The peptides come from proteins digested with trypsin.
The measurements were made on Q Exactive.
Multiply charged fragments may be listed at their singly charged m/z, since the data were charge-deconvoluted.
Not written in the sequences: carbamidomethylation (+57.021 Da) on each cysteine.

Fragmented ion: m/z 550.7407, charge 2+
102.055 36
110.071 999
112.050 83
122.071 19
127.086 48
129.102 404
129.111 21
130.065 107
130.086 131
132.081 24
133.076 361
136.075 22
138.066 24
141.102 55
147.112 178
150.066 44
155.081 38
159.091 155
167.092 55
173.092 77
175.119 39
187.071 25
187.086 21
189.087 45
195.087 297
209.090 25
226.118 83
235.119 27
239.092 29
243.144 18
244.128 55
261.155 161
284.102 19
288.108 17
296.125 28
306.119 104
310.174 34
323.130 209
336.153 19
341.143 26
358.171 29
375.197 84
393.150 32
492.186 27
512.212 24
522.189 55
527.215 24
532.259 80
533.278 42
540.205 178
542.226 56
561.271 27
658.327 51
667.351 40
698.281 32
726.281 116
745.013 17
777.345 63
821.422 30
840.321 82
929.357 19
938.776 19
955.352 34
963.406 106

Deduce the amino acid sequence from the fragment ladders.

The precursor m/z of 550.7407 at charge 2+ translates to a neutral mass of 1099.467 Da.

The y series goes from the C-terminus, and its starting value is water plus a proton (19.018):
y1 147.112: +128.094 = K
y2 261.155: +114.043 = N
y3 375.197: +114.042 = N
y4 561.271: +186.074 = W
y6 777.345: +216.074 = perhaps D + T, or E + S (order unknown)
y? 963.406: +186.061 = perhaps W, or A + D, or E + G (order unknown)
How far from the last y ion to MH+? 137.07 = H

b ions read from the N-terminal end; the starting point is a proton (1.007):
b2 195.087: +194.080 = perhaps G + H (order unknown)
b? 540.205: +345.118 = an unresolved gap
b? 726.281: +186.076 = W
b? 840.321: +114.040 = N
Beyond the last b ion, up to the whole peptide (MH+, less water): 242.14 = perhaps E + L/I, or K + N (order unknown)

b 195.087 plus y 963.406 differs from the neutral mass plus two protons by 57.01 = G
b 195.087 plus y 777.345 differs from the neutral mass plus two protons by 129.05 = E

Result: HGE{216.074}WNNK, incomplete where a mass is shown.

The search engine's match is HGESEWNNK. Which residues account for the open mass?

SE accounts for the 216.074 gap (calc. 216.075).
Calculated mass 1099.468 Da; observed 1099.467 Da.

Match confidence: 99%
Labelled peaks: y1 +K 147.112; y2 +N 261.155; y3 +N 375.197; y4 +W 561.271; y6 +SE 777.345; y8 +GE 963.406; b2 +HG 195.087; b5 +ESE 540.205; b6 +W 726.281; b7 +N 840.321; y1-H2O 129.102; y1-NH3 130.086; y2-H2O 243.144; y2-NH3 244.128; y3-NH3 358.171; b3-H2O 306.119; b4-H2O 393.150; b5-H2O 522.189; a2 167.092; a6 698.281; parent-NH3++ 542.226; int GE 187.071; imm. E 102.055; imm. H 110.071; imm. W 159.091